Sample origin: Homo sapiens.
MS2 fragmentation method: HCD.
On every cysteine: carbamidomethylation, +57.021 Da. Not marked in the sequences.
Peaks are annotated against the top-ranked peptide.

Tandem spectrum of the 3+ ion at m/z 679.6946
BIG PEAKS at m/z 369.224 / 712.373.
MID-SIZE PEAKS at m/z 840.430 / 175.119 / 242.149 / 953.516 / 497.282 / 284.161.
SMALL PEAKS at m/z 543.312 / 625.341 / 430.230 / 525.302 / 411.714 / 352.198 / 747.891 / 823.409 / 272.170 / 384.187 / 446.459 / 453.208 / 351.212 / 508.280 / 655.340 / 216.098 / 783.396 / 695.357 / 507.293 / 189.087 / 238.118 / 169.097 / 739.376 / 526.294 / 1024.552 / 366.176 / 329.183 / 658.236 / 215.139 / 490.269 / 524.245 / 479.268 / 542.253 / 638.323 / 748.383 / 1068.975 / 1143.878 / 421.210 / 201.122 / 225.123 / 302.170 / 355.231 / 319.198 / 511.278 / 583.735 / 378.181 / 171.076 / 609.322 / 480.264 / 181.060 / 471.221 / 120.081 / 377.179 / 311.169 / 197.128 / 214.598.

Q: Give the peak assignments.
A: {"169.097": "PA internal", "171.076": "b2-H2O", "175.119": "y1", "189.087": "b2", "201.122": "SL internal", "216.098": "SQ internal", "242.149": "LQ internal", "272.170": "y2", "284.161": "b3-H2O", "302.170": "b3", "311.169": "SLQ-H2O internal", "329.183": "SLQ internal", "351.212": "y3-H2O", "352.198": "y3-NH3", "355.231": "LQL internal", "369.224": "y3", "384.187": "PASQ internal", "411.714": "y7-H2O^2", "430.230": "b4", "471.221": "PASQS internal", "479.268": "y4-H2O", "497.282": "y4", "525.302": "b5-H2O", "542.253": "PASQSA internal", "543.312": "b5", "625.341": "y5", "712.373": "y6", "739.376": "y14-NH3^2", "747.891": "y14^2", "823.409": "y7-NH3", "840.430": "y7", "953.516": "y8", "1024.552": "y9"}

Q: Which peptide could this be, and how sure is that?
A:
- TSLQLPASQSALQSQQPPR	0.99